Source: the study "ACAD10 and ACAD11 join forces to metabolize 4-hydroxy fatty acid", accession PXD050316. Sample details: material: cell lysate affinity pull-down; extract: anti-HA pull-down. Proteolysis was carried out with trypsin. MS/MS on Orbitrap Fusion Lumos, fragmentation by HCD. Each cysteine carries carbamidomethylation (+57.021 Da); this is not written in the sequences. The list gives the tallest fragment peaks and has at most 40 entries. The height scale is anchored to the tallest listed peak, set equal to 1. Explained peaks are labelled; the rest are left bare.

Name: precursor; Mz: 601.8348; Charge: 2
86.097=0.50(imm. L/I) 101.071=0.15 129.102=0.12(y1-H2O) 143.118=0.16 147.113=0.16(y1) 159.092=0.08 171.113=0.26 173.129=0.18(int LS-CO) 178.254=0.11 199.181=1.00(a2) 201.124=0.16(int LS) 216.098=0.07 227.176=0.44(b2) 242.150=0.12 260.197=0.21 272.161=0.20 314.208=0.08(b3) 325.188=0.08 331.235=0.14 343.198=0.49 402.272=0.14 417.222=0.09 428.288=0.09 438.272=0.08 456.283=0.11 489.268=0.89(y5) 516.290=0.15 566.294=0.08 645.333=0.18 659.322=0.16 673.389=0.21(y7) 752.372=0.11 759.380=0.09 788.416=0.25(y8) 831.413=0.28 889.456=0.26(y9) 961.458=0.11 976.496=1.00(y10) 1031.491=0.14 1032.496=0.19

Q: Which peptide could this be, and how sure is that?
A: LLSTDALPSASK, very high